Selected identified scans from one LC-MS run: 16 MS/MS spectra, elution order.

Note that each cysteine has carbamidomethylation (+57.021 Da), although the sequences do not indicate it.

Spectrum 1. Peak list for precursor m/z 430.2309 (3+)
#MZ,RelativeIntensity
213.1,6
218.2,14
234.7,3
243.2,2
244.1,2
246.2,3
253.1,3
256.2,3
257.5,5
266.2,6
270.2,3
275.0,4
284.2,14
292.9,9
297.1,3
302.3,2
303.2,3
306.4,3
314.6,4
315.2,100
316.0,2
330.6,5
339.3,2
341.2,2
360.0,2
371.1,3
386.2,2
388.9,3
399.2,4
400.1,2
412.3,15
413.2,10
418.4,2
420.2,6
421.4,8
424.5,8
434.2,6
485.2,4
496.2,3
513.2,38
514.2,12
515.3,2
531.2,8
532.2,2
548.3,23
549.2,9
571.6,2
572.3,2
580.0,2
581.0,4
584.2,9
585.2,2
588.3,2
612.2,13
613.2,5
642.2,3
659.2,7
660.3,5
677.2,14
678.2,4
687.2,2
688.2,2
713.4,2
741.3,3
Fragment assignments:
303.2,y2 +RK
434.2,y3 +M
548.3,y4 +N
677.2,y5 +E
270.2,b2 +IR
399.2,b3 +E
513.2,b4 +N
612.2,b5 +V
741.3,b6 +E
531.2,y4-NH3
253.1,b2-NH3
514.2,b4 13C
532.2,y4-NH3 13C
549.2,y4 13C
613.2,b5 13C
678.2,y5 13C
Suggested sequence: IRENVENMRK (0.99)
PTMs: none; Formula: C52H93N19O17S; Calculated mass: 1287.6718 Da; Precursor mass error: -0.7 ppm; Source protein: Chorismate synthase (aroC, P31104); Protein positions: 376-385

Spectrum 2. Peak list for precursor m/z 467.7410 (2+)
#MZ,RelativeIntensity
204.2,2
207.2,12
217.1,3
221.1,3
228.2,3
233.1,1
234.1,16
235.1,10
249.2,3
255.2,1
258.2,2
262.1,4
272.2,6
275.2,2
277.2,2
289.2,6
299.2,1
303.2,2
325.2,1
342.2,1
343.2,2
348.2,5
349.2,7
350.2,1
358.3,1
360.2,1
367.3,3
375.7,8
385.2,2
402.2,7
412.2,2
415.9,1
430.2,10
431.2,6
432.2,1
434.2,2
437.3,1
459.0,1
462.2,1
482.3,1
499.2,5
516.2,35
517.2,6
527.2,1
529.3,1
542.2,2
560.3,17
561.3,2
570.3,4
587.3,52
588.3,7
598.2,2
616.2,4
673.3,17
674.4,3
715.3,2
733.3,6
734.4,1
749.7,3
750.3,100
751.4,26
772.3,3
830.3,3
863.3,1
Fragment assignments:
560.3,y5
673.3,y6 +I
262.1,b2 +NF
228.2,y2-H2O
343.2,y3-NH3
234.1,a2
561.3,y5 13C
674.4,y6 13C
Suggested sequence: NFIEANAR (0.95)
PTMs: none; Formula: C40H63N13O13; Calculated mass: 933.4668 Da; Precursor mass error: +0.7 ppm; Source protein: DNA gyrase subunit B (gyrB, P05652); Protein positions: 624-631

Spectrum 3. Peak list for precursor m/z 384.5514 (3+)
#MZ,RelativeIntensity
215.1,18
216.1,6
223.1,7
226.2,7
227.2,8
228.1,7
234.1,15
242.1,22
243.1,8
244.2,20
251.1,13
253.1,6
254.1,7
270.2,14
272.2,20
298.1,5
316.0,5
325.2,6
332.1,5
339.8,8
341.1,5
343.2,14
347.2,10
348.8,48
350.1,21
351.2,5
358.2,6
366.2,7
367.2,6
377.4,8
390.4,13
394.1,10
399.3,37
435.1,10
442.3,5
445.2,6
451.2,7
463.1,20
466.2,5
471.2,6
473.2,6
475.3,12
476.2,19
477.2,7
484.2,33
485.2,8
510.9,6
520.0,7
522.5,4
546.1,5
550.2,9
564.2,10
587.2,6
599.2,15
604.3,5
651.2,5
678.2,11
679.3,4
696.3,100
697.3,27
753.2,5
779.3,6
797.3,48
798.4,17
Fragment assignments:
234.1,y2 +SK
347.2,y3 +L
484.2,y4 +H
599.2,y5 +D
696.3,y6 +P
348.8,y6^2
797.3,y7 +T
399.3,y7^2
242.1,b3 +IAG
466.2,y4-H2O
475.3,y9-H2O^2
394.1,b8-H2O^2
485.2,y4 13C
697.3,y6 13C
798.4,y7 13C
Suggested sequence: IAGITPDHLSK (0.99)
PTMs: none; Formula: C51H86N14O16; Calculated mass: 1150.6346 Da; Precursor mass error: -2.0 ppm; Source protein: Gluconokinase (gntK, P12011); Protein positions: 196-206

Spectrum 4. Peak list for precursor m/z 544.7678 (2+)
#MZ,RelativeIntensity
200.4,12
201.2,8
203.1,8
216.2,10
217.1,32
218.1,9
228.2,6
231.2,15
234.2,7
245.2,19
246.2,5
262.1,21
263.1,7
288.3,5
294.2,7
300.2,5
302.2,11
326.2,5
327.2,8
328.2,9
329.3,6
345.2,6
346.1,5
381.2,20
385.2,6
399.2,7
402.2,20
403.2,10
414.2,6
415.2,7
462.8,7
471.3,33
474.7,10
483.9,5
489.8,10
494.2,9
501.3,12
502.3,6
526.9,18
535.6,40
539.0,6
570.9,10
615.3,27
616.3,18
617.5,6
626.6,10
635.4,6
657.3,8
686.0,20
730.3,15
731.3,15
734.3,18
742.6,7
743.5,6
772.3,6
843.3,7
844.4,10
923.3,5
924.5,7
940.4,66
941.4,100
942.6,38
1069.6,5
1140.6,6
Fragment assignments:
294.2,y2 +FK
381.2,y3 +S
494.2,y4 +I
657.3,y5 +Y
772.3,y6 +D
216.2,b2 +QS
300.2,b3-NH3
414.2,b4-H2O
415.2,b4-NH3
924.5,b8-H2O
535.6,parent-H2O^2
Suggested sequence: QSTDYISFK (0.99)
PTMs: none; Formula: C49H73N11O17; Calculated mass: 1087.5186 Da; Precursor mass error: +2.3 ppm; Source protein: Toxin YqcG (yqcG, P45942); Protein positions: 224-232

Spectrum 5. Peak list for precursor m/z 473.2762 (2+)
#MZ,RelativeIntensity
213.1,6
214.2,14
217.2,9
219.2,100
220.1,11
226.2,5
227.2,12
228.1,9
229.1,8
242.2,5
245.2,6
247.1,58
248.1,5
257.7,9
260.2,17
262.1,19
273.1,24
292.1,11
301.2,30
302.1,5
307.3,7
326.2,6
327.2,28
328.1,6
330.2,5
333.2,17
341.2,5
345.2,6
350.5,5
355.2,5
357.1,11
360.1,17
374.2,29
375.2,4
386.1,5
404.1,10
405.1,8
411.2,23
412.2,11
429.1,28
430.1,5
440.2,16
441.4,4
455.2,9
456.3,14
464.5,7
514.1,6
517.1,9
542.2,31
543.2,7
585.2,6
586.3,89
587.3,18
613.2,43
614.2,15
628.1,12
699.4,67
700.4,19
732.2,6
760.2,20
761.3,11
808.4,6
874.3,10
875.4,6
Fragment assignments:
260.2,y2 +LK
374.2,y3 +N
586.3,y5 +IV
699.4,y6 +I
247.1,b2 +DM
360.1,b3 +I
242.2,y2-H2O
357.1,y3-NH3
455.2,b4-H2O
219.2,a2
375.2,y3 13C
587.3,y5 13C
700.4,y6 13C
Suggested sequence: DMIIVNLK (0.90)
PTMs: none; Formula: C42H76N10O12S; Calculated mass: 944.5365 Da; Precursor mass error: +1.4 ppm; Source protein: Uncharacterized protein YbcI (ybcI, O34380); Protein positions: 38-45

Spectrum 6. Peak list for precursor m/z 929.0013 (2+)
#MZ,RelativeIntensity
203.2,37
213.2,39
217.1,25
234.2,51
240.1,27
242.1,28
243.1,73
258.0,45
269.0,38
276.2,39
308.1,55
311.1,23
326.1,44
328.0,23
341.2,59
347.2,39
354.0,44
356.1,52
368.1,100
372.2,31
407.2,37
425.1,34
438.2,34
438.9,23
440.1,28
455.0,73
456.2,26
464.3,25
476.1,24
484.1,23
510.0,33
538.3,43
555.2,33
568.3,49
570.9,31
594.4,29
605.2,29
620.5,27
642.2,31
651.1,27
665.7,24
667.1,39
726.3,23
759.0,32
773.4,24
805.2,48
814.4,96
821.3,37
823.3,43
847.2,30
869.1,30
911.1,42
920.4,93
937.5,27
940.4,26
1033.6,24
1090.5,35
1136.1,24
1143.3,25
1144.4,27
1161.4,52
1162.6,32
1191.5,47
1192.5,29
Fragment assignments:
276.2,y2 +EK
407.2,y3 +M
821.3,y6 +REE
920.4,y7 +V
1033.6,y8 +I
1161.4,y9 +Q
759.0,y12^2 +NIQ
213.2,b2 +VI
341.2,b3 +Q
455.0,b4 +N
568.3,b5 +I
937.5,b8 +QQI
438.2,b4-NH3
456.2,b4 13C
1162.6,y9 13C
Suggested sequence: VIQNIQQIVREEMEK (0.99)
PTMs: none; Formula: C79H137N23O26S; Calculated mass: 1855.9826 Da; Precursor mass error: +2.9 ppm; Source protein: Proline--tRNA ligase (proS, O31755); Protein positions: 49-63

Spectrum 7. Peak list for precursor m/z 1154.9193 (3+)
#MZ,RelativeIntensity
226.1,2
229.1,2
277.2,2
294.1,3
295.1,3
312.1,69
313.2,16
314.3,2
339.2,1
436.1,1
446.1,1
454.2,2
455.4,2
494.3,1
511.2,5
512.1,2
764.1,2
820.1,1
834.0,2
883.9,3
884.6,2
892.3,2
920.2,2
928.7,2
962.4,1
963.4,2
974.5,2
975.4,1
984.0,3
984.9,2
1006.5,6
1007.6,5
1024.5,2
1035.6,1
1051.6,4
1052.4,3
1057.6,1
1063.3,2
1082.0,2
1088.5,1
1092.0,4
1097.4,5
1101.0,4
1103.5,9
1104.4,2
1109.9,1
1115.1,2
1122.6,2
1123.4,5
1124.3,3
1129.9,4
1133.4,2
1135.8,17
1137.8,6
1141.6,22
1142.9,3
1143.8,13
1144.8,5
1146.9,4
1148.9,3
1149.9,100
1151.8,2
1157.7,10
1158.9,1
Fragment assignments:
312.1,y2 +HR
974.5,y8
883.9,y14^2
511.2,b4
1006.5,b9
1135.8,b10 +E
984.0,b16^2
294.1,y2-H2O
295.1,y2-NH3
512.1,b4 13C
975.4,y8 13C
Suggested sequence: IQLRPVAIDEERFENRPMMYIALSYDHR (0.90)
PTMs: none; Formula: C153H240N44O44S2; Calculated mass: 3461.7336 Da; Precursor mass error: +0.7 ppm; Source protein: Dihydrolipoyllysine-residue succinyltransferase component of 2-oxoglutarate dehydrogenase complex (odhB, P16263); Protein positions: 362-389

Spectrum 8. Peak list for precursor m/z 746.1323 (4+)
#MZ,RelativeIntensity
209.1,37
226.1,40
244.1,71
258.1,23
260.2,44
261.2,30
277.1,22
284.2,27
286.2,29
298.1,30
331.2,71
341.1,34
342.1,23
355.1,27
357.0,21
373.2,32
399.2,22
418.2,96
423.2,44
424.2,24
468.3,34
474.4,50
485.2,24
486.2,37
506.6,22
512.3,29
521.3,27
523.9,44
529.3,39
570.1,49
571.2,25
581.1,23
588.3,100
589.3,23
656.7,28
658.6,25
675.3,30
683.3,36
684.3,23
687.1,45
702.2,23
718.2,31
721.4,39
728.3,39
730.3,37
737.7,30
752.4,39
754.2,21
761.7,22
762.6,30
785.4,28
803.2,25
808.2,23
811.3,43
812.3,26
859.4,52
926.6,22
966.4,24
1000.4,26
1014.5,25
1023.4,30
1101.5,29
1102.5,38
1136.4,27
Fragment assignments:
260.2,y2 +IK
423.2,y3 +Y
570.1,y4 +F
683.3,y5 +L
754.2,y6 +A
811.3,y7 +G
506.6,y9^2 +SN
656.7,y13^2
761.7,y15^2 +PL
808.2,b7
486.2,b8^2 +Y
658.6,b12^2
730.3,b14^2 +GS
581.1,b5 or b17^3
812.3,y7 13C
Suggested sequence: KHVDTVQYSLGSGSPLAGGDSNGALFYIK (0.99)
PTMs: none; Formula: C133H205N35O43; Calculated mass: 2980.4931 Da; Precursor mass error: +2.4 ppm; Source protein: Swarming motility protein SwrC (swrC, O31501); Protein positions: 623-651

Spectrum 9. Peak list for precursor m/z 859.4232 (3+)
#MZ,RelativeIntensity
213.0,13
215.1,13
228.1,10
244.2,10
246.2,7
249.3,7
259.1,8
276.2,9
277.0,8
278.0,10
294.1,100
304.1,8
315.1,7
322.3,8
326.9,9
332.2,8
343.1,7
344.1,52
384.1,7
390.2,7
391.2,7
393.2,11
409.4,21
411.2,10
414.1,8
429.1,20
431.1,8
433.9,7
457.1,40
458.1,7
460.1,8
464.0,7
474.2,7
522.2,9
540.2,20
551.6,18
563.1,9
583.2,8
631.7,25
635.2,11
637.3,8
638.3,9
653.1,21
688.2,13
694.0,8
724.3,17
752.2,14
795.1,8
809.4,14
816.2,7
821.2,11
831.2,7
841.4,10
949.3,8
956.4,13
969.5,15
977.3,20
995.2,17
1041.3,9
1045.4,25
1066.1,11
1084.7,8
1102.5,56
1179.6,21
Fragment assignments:
246.2,y2 +VK
393.2,y3 +M(ox)
522.2,y4 +E
635.2,y5 +L
821.2,y7 +SV
411.2,y7^2
1041.3,y9 +GY
213.0,b2 +VL
326.9,b3 +N
414.1,b4 +S
228.1,y2-H2O
Suggested sequence: VLNSTGADAYNLGTGTGYSVLEM(ox)VK (0.90)
PTMs: oxidation on M23; Formula: C111H178N28O40S; Calculated mass: 2575.2476 Da; Precursor mass error: +0.1 ppm; Source protein: UDP-glucose 4-epimerase (galE, P55180); Protein positions: 249-273

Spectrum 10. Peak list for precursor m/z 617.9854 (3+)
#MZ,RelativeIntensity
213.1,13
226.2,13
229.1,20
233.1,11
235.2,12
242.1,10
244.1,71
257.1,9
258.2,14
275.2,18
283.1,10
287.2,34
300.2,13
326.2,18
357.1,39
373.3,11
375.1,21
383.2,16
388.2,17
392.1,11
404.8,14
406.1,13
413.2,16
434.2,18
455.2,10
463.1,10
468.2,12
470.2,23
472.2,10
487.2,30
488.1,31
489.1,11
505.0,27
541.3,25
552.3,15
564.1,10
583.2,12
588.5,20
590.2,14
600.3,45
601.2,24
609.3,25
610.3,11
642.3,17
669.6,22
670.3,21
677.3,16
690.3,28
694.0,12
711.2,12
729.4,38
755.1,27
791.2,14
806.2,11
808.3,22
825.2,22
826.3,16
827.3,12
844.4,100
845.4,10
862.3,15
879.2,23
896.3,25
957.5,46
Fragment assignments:
690.3,y6
588.5,y10^2
755.1,y13^2 +GIY
677.3,b6
213.1,b2-H2O
326.2,b3-H2O
383.2,b4-H2O
Suggested sequence: ETLGIYFSNHPLSAFR (0.90)
PTMs: none; Formula: C86H126N22O24; Calculated mass: 1850.9315 Da; Precursor mass error: +1.5 ppm; Source protein: DNA polymerase III subunit alpha (dnaE, O34623); Protein positions: 917-932

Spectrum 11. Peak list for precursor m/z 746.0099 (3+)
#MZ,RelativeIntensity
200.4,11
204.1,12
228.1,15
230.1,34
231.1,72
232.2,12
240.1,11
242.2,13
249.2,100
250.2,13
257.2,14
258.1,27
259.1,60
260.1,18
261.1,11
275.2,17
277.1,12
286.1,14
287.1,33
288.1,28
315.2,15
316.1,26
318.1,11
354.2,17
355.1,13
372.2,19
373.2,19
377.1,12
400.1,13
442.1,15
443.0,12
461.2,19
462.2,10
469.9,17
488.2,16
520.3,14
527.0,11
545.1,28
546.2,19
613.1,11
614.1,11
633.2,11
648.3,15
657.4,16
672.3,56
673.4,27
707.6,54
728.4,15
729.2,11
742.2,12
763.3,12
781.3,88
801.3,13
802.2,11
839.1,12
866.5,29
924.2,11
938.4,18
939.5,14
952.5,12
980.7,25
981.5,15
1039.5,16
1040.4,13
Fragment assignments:
275.2,y2 +QK
461.2,y3 +W
231.1,y3^2
672.3,y5 +PN
801.3,y6 +E
938.4,y7 +H
469.9,y7^2
1039.5,y8 +T
707.6,y11^2 +TSW
781.3,y12^2 +F
980.7,y17^2
277.1,b2 +EF
258.1,y2-NH3
259.1,b2-H2O
316.1,b3-H2O
488.2,b5-H2O
545.1,b6-H2O
249.2,a2
673.4,y5 13C
1040.4,y8 13C
Suggested sequence: EFGGDGLFTSWTHEPNWQK (0.99)
PTMs: none; Formula: C103H138N26O31; Calculated mass: 2235.0021 Da; Precursor mass error: +2.6 ppm; Source protein: Bifunctional cytochrome P450/NADPH--P450 reductase 2 (cypB, O08336); Protein positions: 82-100

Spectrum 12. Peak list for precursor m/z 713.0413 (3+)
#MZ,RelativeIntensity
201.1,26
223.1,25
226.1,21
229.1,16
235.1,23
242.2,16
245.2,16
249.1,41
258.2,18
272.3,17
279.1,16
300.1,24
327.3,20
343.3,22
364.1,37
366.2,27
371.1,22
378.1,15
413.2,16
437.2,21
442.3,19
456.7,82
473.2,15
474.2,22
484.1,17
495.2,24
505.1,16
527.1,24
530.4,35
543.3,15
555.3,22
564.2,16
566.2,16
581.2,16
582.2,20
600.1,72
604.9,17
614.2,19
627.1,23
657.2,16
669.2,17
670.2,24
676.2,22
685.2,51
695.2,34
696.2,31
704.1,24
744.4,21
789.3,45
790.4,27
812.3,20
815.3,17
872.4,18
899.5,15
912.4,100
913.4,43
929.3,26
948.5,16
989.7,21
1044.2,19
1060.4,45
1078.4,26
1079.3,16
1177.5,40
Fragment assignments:
473.2,y5
744.4,y8 +GTL
815.3,y9 +A
912.4,y10 +P
456.7,y10^2
530.4,y11^2 +F
566.2,y12^2 +A
676.2,b7
789.3,b8 +L
1078.4,b11 +MSA
226.1,y2-H2O
670.2,y7-NH3
790.4,b8 13C
913.4,y10 13C
1079.3,b11 13C
Suggested sequence: GVHPVDALMSAFPAGTLTGAPK (0.90)
PTMs: none; Formula: C96H153N25O28S; Calculated mass: 2136.1038 Da; Precursor mass error: -0.8 ppm; Source protein: Anthranilate synthase component 1 (trpE, P03963); Protein positions: 392-413

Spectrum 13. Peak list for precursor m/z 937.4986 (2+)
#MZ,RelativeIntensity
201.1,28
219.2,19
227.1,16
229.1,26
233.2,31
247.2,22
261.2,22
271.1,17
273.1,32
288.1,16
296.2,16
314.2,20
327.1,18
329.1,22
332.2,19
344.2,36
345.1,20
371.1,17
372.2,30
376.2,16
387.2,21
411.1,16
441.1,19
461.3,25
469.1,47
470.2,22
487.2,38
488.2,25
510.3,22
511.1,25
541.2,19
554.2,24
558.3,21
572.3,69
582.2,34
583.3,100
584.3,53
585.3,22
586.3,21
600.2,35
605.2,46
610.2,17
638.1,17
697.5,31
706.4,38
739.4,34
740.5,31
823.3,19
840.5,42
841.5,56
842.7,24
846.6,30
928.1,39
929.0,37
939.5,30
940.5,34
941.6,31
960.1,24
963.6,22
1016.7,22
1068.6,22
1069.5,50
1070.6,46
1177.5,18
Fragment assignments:
288.1,y2 +IR
706.4,y6
963.6,y8 +QE
1177.5,y10 +TI
638.1,y11^2 +P
823.3,y14^2 +FSH
229.1,b2 +DL
376.2,b3 +F
600.2,b5 +SH
271.1,y2-NH3
582.2,b5-H2O
201.1,a2
697.5,b6 or y12-H2O^2
928.1,parent-H2O^2
Suggested sequence: DLFSHPTIQELAAYIR (0.90)
PTMs: none; Formula: C86H132N22O25; Calculated mass: 1872.9734 Da; Precursor mass error: +4.9 ppm; Source protein: Plipastatin synthase subunit D (ppsD, P94459); Protein positions: 3090-3105

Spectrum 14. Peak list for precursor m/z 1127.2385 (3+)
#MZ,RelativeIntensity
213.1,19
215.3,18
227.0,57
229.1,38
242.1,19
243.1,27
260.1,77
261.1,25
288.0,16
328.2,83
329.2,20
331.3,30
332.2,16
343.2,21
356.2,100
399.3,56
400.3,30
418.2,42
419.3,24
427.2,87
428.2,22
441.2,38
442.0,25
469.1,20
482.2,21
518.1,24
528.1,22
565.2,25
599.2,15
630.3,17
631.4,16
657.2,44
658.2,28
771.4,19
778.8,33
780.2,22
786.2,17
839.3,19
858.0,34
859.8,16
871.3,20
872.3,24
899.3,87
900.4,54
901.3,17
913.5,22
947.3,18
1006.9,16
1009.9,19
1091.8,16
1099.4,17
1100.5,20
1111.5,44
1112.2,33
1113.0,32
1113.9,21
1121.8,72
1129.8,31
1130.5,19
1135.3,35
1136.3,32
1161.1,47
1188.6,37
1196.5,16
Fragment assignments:
260.1,y2 +LK
331.3,y3 +A
418.2,y4 +S
565.2,y5 +F
947.3,y9
1135.3,y20^2
343.2,b3 +GRE
786.2,b7
899.3,b8 +I
1111.5,b10 +PD
242.1,y2-H2O
243.1,y2-NH3
630.3,a5
900.4,b8 13C
Suggested sequence: GREWEAGIPDWEEIYSSTGRLPTALFSALK (0.90)
PTMs: none; Formula: C154H231N39O47; Calculated mass: 3378.6885 Da; Precursor mass error: +1.5 ppm; Source protein: Putative sugar kinase YoaC (yoaC, O34861); Protein positions: 107-136

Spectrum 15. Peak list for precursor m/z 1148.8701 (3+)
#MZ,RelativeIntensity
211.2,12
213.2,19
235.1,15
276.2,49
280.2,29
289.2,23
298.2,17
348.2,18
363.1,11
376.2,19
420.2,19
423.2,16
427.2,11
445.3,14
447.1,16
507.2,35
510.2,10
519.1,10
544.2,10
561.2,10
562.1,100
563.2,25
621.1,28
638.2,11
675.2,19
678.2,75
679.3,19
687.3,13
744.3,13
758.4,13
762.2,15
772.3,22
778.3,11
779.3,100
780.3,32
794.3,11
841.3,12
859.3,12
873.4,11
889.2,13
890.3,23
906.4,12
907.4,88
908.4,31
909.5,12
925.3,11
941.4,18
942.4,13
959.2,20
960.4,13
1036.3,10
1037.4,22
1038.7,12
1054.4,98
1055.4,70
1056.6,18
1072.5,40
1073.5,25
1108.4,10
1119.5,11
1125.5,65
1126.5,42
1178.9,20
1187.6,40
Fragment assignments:
289.2,y2 +NR
420.2,y3 +M
507.2,y4 +S
678.2,y6 +GN
779.3,y7 +T
907.4,y8 +Q
1054.4,y9 +F
1125.5,y10 +A
906.4,y16^2
276.2,b2 +FQ
423.2,b3 +F
510.2,b4 +S
638.2,b5 +Q
1072.5,b9
1037.4,y9-NH3
1108.4,y10-NH3
794.3,b7-H2O
941.4,b8-H2O
679.3,y6 13C
780.3,y7 13C
908.4,y8 13C
1055.4,y9 13C
1073.5,b9 13C
1126.5,y10 13C
Suggested sequence: FQFSQSSFLPDYADPISFLEAFQTGNSMNR (0.99)
PTMs: none; Formula: C156H222N38O49S; Calculated mass: 3443.5769 Da; Precursor mass error: +3.4 ppm; Source protein: Dipeptide-binding protein DppE (dppE, P26906); Protein positions: 438-467

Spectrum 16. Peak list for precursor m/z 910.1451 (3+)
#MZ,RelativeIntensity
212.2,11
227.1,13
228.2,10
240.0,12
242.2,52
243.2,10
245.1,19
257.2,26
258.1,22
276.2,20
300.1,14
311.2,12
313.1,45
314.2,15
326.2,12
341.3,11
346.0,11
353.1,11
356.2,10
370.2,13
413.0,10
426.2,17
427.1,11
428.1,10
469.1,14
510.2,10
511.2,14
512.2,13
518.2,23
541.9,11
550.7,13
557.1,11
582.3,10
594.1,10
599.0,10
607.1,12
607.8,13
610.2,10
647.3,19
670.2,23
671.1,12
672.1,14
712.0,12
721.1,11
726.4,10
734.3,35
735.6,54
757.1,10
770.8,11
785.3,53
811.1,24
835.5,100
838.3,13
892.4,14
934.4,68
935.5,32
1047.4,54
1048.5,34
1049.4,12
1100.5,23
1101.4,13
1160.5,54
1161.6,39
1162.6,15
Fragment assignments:
276.2,y2 +EK
518.2,y4 +EL
647.3,y5 +E
734.3,y6 +S
835.5,y7 +T
934.4,y8 +V
1047.4,y9 +L
1160.5,y10 +L
242.2,b2 +IQ
313.1,b3 +A
426.2,b4 +L
1100.5,b10
735.6,b13^2 +LQQ
785.3,b14^2 +V
726.4,b13-H2O^2
935.5,y8 13C
1048.5,y9 13C
1101.4,b10 13C
1161.6,y10 13C
Suggested sequence: IQALDESVDELQQVLLVTSEELEK (0.99)
PTMs: none; Formula: C118H198N28O45; Calculated mass: 2727.4066 Da; Precursor mass error: +2.5 ppm; Source protein: Chromosome partition protein Smc (smc, P51834); Protein positions: 276-299

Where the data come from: Organism: Bacillus subtilis subsp. subtilis NCIB 3610 = ATCC 6051 = DSM 10. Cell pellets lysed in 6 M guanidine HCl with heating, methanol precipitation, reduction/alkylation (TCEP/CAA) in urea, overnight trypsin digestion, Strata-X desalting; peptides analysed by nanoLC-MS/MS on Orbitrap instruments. Sample conditions: strain: NCIB 3610; material: pellicle biofilm cells; time: 32 h. Digestion enzyme: trypsin. How were the ions fragmented? By HCD. Low-resolution MS/MS; allow 0.5 m/z on fragment masses.